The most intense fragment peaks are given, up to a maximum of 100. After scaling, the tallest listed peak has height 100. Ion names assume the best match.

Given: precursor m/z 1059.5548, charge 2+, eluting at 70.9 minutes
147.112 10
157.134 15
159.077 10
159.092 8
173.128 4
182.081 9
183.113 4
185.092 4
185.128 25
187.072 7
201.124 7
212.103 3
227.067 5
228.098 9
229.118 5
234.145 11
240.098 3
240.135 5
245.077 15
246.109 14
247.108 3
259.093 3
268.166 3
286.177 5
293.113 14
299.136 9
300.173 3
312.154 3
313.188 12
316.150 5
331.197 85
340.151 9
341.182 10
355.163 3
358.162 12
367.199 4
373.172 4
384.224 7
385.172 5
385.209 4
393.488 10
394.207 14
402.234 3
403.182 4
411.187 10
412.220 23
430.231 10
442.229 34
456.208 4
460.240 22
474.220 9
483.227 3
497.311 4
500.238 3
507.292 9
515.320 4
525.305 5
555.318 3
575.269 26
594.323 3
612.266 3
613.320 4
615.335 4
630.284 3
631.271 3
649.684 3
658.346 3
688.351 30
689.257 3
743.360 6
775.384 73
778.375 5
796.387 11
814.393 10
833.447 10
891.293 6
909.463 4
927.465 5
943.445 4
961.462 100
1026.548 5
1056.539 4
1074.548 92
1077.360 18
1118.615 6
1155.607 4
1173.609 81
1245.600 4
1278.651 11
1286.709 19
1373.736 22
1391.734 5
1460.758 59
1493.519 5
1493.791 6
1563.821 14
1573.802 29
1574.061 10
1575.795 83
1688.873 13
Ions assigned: 961.462 -> y8, 1074.548 -> y9, 331.197 -> y3, 1575.795 -> y14, 1173.609 -> y10, 775.384 -> y7, 1460.758 -> y13, 442.229 -> y4-H2O, 688.351 -> y6, 575.269 -> y5, 185.128 -> b2, 412.220 -> b5-H2O, 460.240 -> y4, 1373.736 -> y12, 1286.709 -> y11, 157.134 -> a2, 245.077 -> internal DE, 246.109 -> internal TGS, 1688.873 -> y15, 313.188 -> y3-H2O, 358.162 -> internal LDE, 234.145 -> y2, 159.077 -> internal TG, 147.112 -> y1, 814.393 -> b9-H2O, 430.231 -> b5, 340.151 -> internal LDE-H2O, 228.098 -> internal TGS-H2O, 159.092 -> immonium W, 201.124 -> internal SI, 286.177 -> b3, 227.067 -> internal DE-H2O, 927.465 -> b10-H2O, 316.150 -> internal SID, 1026.548 -> b11-H2O, 229.118 -> internal ID, 525.305 -> b6-H2O, 373.172 -> internal GSID, 173.128 -> internal SI-CO, 185.092 -> internal PS, 943.445 -> y8-H2O, 403.182 -> internal SIDS, 1155.607 -> y10-H2O, 1056.539 -> y9-H2O, 183.113 -> internal SI-H2O, 402.234 -> a5, 658.346 -> b7, 268.166 -> b3-H2O, 300.173 -> internal IW
Putative peptide: LATGSIDSSIVIWSLDEPSK - 0.99
Molecular formula: C94H152N22O33; Monoisotopic mass: 2117.0892 Da; Mass error: +2.8 ppm; Share of listed intensity explained: 75%; Protein's organism: Schistosoma mansoni; Order not fixed by the main ion series: L1-A2, G4-S5

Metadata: The sample material stems from Schistosoma mansoni. The sample: material: esophageal fragment; time: adult, 45 days after mouse infection. Proteolysis: trypsin.